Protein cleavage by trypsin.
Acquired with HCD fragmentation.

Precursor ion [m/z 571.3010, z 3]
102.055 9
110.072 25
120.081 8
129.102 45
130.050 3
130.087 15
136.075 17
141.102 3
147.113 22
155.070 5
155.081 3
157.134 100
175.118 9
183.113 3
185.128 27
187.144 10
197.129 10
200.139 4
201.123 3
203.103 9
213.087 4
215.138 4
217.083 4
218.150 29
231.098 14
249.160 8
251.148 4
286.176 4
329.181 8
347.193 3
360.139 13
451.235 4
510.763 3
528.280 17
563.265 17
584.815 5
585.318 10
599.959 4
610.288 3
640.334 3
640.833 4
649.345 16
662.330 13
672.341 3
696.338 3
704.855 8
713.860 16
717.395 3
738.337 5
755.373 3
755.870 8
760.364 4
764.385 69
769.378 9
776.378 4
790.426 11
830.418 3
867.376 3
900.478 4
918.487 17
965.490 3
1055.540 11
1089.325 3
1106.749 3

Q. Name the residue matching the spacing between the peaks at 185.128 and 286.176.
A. The peaks are 101.048 apart, matching threonine (T) with residue mass 101.048.

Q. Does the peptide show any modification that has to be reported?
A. None to report.

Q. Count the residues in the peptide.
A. Number of residues: 15.

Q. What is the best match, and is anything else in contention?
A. ALTEELHQKVSEEAK, 0.99

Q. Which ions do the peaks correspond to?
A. imm(E) at 102.055, imm(H) at 110.072, y1-H2O at 129.102, y1-NH3 at 130.087, y1 at 147.113, a2 at 157.134, b2 at 185.128, internal LT-CO at 187.144, internal LT-H2O at 197.129, y2-H2O at 200.139, y2-NH3 at 201.123, internal TE-CO at 203.103, internal TE-H2O at 213.087, internal LT at 215.138, internal SE at 217.083, y2 at 218.150, internal TE at 231.098, internal LH at 251.148, b3 at 286.176, y3-H2O at 329.181, y3 at 347.193, internal TEE at 360.139, y8-NH3(2+) at 451.235, y9(2+) at 528.280, y5 at 563.265, y10(2+) at 584.815, y11-H2O(2+) at 640.334, y11-NH3(2+) at 640.833, y11(2+) at 649.345, y6 at 662.330, y12-H2O(2+) at 704.855, y12(2+) at 713.860, y13-H2O(2+) at 755.373, y13-NH3(2+) at 755.870, y13(2+) at 764.385, y7 at 790.426, y8-H2O at 900.478, y8 at 918.487, y9 at 1055.540